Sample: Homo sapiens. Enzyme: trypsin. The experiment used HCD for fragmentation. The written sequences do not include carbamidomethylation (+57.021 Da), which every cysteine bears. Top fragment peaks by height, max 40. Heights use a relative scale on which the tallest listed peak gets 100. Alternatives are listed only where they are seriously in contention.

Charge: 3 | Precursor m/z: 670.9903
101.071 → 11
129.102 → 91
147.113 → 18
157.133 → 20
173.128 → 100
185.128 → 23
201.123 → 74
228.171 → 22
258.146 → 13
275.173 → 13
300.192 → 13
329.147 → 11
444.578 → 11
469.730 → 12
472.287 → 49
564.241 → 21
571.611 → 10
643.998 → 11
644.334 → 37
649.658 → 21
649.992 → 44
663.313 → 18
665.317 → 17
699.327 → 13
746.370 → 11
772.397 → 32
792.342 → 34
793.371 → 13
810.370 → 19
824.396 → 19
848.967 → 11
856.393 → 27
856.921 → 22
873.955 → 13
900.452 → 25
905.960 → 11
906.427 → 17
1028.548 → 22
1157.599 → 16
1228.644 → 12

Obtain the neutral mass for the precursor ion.
2009.949 Da = 3 × (m/z − 1.00728).

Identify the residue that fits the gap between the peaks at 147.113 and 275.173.
The peaks are 128.060 apart, matching glutamine (Q) with residue mass 128.059.

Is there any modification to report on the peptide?
Yes, this peptide has oxidation on M11.

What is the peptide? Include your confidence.
  SLVKWESENKM[Oxidation]VCEQK (0.99)

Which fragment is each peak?
imm. Q 101.071, y1-H2O 129.102, y1 147.113, a2 173.128, b2 201.123, y2-NH3 258.146, y2 275.173, b3 300.192, y7 2+ 469.730, y4 564.241, prec-CH4SO 3+ 649.658, prec-CH4SO 3+ 13C 649.992, y5 663.313, prec-NH3 3+ 665.317, y12 2+ 792.342, y13-CH4SO 2+ 824.396, y13 2+ 856.393